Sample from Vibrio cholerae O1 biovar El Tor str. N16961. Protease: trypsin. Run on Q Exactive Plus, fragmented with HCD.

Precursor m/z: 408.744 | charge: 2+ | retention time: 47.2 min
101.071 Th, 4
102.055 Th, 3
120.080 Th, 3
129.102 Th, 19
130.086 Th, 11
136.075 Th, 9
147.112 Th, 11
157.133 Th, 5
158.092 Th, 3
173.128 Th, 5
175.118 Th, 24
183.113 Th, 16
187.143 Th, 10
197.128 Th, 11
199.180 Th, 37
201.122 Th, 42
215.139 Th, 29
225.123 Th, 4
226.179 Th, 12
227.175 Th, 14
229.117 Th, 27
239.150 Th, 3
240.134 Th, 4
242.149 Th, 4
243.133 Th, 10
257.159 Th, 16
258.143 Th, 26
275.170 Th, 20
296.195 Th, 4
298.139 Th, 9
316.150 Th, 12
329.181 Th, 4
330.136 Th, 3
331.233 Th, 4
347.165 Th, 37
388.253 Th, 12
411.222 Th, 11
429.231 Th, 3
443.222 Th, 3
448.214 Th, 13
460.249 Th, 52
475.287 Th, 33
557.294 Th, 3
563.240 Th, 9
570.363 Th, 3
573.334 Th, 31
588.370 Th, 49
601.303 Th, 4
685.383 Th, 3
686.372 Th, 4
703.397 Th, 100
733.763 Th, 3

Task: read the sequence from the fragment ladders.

The 2+ precursor ion, m/z 408.744, has neutral mass 815.473 Da.

y ions, from the C-terminus, starting at water plus a proton (19.018):
y1 147.112: +128.094 = K
y2 275.170: +128.058 = Q
y3 388.253: +113.083 = L/I
y4 475.287: +87.034 = S
y5 588.370: +113.083 = L/I
y6 703.397: +115.027 = D
From the last y ion to the whole peptide (MH+): 113.08 = L/I

b series, reading in from the N-terminus, initial value a proton (1.007):
b2 229.117: +228.110 = maybe D + L/I, or E + V, or M + P; order not shown
b4 429.231: +200.114 = maybe L/I + S, or T + V; order not shown
Whole peptide (MH+, less water) minus the last b ion: 369.24 = a gap, left open

The peptide IDLSLQK is the match, with a theoretical mass of 815.475 Da. Telling L from I takes more than these masses.

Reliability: 0.99
Assignments: 101.071 (immonium Q); 129.102 (y1-18); 130.086 (y1-17); 147.112 (y1); 201.122 (a2); 229.117 (b2); 242.149 (LQ internal); 257.159 (y2-18); 258.143 (y2-17); 275.170 (y2); 298.139 (DLS-18 internal); 316.150 (DLS internal); 329.181 (SLQ internal); 388.253 (y3); 411.222 (b4-18); 429.231 (b4); 475.287 (y4); 570.363 (y5-18); 588.370 (y5); 685.383 (y6-18); 686.372 (y6-17); 703.397 (y6)